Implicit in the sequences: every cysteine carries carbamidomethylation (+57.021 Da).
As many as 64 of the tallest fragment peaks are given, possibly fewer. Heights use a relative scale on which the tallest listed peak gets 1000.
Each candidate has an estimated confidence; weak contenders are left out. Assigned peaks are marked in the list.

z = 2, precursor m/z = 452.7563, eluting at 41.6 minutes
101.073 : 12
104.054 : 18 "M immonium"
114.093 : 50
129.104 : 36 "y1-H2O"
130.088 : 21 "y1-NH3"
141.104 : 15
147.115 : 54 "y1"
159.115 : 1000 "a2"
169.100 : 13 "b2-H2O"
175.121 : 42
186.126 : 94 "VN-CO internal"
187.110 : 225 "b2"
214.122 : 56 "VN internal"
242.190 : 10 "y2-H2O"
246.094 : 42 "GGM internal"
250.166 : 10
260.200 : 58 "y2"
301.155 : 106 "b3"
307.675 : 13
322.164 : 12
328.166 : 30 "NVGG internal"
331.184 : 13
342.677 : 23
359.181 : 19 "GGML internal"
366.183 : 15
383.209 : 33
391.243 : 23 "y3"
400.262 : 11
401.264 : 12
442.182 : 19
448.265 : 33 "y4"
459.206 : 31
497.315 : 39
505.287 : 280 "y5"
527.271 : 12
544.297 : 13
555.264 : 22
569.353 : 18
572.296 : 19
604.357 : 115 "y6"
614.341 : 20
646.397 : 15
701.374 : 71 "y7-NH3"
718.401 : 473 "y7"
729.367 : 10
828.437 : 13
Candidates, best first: {"SVNVGGMLK": 0.99}
Formula: C38H69N11O12S
Error: +14.6 ppm
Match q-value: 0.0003

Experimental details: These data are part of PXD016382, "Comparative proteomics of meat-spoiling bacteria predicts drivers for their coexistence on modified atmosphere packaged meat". Sample conditions: material: bacterial cells; medium: meat simulation medium; time: exponential growth phase. The digest was prepared with trypsin. The fragmentation method was HCD, and the measurements were made on Q Exactive HF-X.